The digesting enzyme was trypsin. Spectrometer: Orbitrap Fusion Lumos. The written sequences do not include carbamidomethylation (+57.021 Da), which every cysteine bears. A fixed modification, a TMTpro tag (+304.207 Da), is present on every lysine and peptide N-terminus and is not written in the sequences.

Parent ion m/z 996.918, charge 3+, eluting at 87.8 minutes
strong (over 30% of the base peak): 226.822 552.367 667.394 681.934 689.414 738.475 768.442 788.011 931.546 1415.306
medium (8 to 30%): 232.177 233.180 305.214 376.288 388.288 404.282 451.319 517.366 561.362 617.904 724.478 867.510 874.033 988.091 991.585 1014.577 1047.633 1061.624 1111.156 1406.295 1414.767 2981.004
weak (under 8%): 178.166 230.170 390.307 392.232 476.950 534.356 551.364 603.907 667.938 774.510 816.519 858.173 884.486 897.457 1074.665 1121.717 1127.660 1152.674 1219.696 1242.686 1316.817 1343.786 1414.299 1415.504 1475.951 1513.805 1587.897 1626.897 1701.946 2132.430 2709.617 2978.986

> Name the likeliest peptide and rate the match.
VLGDKIQLVGDDLFVTN(deam)TK
Chance of being right: 99%
Also possible: n/a

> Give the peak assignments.
305.214 -> whole tag; 376.288 -> a1; 404.282 -> b1; 451.319 -> y1; 517.366 -> b2; 534.356 -> y2-18; 552.367 -> y2; 561.362 -> b5^2; 617.904 -> b6^2; 667.394 -> y3; 681.934 -> b7^2; 689.414 -> b4; 738.475 -> b8^2; 768.442 -> y4; 788.011 -> b9^2; 816.519 -> b10^2; 867.510 -> y5; 874.033 -> b11^2; 931.546 -> b12^2; 988.091 -> b13^2; 1014.577 -> y6; 1061.624 -> b14^2; 1111.156 -> b15^2; 1121.717 -> b5; 1127.660 -> y7; 1152.674 -> b16-18^2; 1242.686 -> y8; 1475.951 -> b8; 1513.805 -> y11; 1626.897 -> y12

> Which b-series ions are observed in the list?
b1, b2, b4, b5, b6, b7, b8, b9, b10, b11, b12, b13, b14 and b15.

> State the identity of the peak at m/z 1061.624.
Peak at m/z 1061.624, assigned b14^2: the first 14 residues (VLGDKIQLVGDDLF), charge 2+.